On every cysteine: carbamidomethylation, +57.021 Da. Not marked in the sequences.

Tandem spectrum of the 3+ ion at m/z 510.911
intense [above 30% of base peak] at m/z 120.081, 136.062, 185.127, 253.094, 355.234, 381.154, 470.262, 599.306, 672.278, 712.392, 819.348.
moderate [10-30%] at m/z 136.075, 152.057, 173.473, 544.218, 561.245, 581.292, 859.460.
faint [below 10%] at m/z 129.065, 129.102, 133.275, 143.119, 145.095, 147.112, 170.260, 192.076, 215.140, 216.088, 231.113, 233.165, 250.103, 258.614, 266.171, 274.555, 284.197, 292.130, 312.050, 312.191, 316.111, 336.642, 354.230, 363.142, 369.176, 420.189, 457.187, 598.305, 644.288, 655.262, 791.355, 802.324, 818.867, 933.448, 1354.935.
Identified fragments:
120.081 → imm. F
136.075 → imm. Y
185.127 → y(1)
253.094 → b(2)
284.197 → y(2)
292.130 → QY internal
316.111 → EDA internal
336.642 → b(5)^2
355.234 → y(3)
363.142 → b(3)-H2O
381.154 → b(3)
420.189 → QYQ internal
470.262 → y(4)
544.218 → b(4)
581.292 → y(5)-H2O
599.306 → y(5)
644.288 → a(5)
672.278 → b(5)
712.392 → y(6)
791.355 → a(6)
802.324 → b(6)-NH3
819.348 → b(6)
859.460 → y(7)
Suggested sequence: DHQYQFLEDAVR[+10.0083] (confidence 99%)
Mods: a heavy SILAC label on R12 | Theoretical neutral mass: 1529.7138 Da | Intensity explained: 74% | Protein: Transcription intermediary factor 1-beta (TRIM28, Q13263) | Protein positions: 239-250 | Organism: Homo sapiens | Observed mass: 1529.711 Da | Stretches of unproven order: D1-H2

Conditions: The sample originates from Homo sapiens. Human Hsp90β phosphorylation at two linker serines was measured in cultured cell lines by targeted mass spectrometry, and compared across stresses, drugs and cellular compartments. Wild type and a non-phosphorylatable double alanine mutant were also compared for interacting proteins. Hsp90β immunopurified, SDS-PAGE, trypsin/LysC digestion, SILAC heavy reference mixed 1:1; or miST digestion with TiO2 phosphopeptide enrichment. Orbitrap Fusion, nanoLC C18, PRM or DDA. Instrument used: Orbitrap Fusion.